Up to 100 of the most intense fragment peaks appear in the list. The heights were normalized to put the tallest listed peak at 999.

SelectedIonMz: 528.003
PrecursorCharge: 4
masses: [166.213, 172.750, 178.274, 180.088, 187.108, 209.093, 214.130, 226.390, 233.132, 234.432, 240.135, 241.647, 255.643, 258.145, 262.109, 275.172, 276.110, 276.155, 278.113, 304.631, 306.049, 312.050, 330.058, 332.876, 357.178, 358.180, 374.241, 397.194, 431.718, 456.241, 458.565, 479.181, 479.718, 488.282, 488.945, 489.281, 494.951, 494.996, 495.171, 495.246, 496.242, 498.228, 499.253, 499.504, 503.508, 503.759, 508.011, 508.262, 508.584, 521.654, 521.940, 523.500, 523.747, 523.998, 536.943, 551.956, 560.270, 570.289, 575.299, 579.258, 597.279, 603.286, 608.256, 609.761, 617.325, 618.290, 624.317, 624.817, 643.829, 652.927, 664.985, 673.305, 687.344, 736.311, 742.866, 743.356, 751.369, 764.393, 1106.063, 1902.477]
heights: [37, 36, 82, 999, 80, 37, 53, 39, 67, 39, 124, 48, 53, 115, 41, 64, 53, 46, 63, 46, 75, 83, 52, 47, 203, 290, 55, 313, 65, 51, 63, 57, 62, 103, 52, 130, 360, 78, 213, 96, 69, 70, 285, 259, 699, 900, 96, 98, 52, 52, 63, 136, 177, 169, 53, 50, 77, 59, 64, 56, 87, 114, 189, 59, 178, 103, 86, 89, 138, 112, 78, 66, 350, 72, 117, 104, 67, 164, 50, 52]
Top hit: RGS(ph)NLQSHEQKFENVQK - 99%
Mods: phosphorylation on S3
Formula: C85H138N29O32P
Calculated mass: 2107.9800 Da
Explained intensity: 50%
Bond coverage: 11 of 16
Fragment matches: 214.130 b2+, 255.643 b5-H3PO4++, 258.145 y2-NH3+, 275.172 y2+, 304.631 b5++, 374.241 y3+, 397.194 b4-H3PO4+, 431.718 b8-H3PO4++, 458.565 y11+++, 488.282 y4+, 495.171 b4+, 496.242 b9-H3PO4++, 498.228 b12+++, 503.508 prec-H3PO4++++, 503.759 prec-H3PO4++++ isotope, 523.500 prec-H2O++++, 523.747 prec-NH3++++, 523.998 prec-NH3++++ isotope, 560.270 b10-H3PO4++, 575.299 y9++, 579.258 b14+++, 608.256 b5+, 617.325 y5+, 624.317 b11-H3PO4++, 624.817 b11-H3PO4++ isotope, 643.829 y10++, 673.305 b11++, 687.344 y11++, 736.311 b6+, 742.866 y12-NH3++, 743.356 y12-NH3++ isotope, 751.369 y12++, 764.393 y6+

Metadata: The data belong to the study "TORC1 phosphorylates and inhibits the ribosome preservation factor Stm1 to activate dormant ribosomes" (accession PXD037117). The study covers Saccharomyces cerevisiae and Homo sapiens. Experimental condition: extract: phosphopeptides (Fe(III)-IMAC enrichment). The peptides were measured on Orbitrap Fusion Lumos.